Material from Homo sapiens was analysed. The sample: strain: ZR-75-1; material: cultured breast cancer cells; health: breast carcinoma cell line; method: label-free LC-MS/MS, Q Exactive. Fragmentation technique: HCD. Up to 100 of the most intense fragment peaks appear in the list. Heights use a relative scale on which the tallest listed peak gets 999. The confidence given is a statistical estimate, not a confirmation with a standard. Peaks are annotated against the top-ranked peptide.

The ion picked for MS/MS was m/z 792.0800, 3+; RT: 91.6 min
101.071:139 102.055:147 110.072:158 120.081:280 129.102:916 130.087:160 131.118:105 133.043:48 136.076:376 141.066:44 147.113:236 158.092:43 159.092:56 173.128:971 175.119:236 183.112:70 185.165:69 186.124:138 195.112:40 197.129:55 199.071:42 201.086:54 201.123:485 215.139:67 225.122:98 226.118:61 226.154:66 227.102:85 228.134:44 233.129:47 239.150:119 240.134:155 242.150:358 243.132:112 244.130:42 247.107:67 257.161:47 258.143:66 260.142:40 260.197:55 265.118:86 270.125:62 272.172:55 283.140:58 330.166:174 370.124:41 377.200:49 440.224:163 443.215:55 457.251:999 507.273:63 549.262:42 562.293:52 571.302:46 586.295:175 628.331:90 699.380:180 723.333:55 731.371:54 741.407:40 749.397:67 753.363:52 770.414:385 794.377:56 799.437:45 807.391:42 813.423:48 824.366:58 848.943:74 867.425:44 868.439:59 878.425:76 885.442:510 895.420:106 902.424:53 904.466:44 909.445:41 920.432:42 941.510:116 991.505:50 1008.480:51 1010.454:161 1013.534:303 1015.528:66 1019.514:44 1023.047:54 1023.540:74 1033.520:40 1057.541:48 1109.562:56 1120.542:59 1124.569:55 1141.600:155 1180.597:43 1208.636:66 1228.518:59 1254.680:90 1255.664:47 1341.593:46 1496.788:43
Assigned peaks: {"Q immonium": 101.071, "E immonium": 102.055, "Y immonium": 136.076, "y(1)-NH3": 158.092, "a(2)": 173.128, "y(1)": 175.119, "b(2)-H2O": 183.112, "int. GK": 186.124, "int. AE": 201.086, "b(2)": 201.123, "int. LE-CO": 215.139, "int. LE-H2O": 225.122, "int. EP": 227.102, "int. IQ": 242.150, "int. LE": 243.132, "int. KD": 244.130, "int. QK": 257.161, "int. PGQ": 283.140, "b(3)": 330.166, "y(7)-NH3²⁺": 377.200, "y(4)-NH3": 440.224, "int. AELE": 443.215, "y(4)": 457.251, "y(9)²⁺": 507.273, "y(10)-H2O²⁺": 562.293, "y(10)²⁺": 571.302, "y(5)": 586.295, "y(6)": 699.380, "b(7)-H2O": 731.371, "y(7)": 770.414, "y(14)²⁺": 813.423, "y(15)²⁺": 848.943, "y(8)-H2O": 867.425, "b(8)": 878.425, "y(8)": 885.442, "y(17)²⁺": 941.510, "b(9)": 991.505, "y(9)": 1013.534, "y(18)²⁺": 1023.047, "y(18)²⁺ iso1": 1023.540, "b(10)": 1120.542, "y(10)-NH3": 1124.569, "y(10)": 1141.600, "y(11)": 1254.680}
Shortlist:
1. SLEYGKAELEIQKDALEPGQR - 99%
Mods: none | Precursor mass error: +0.2 ppm | Intensity explained: 61% | Protein match: Adenine phosphoribosyltransferase (APRT, P07741) | Residues: 102-122 | Protein's organism: Homo sapiens | Neutral mass: 2373.218 Da | Order taken from the database: S1-L2, G5-K6, P18-Q20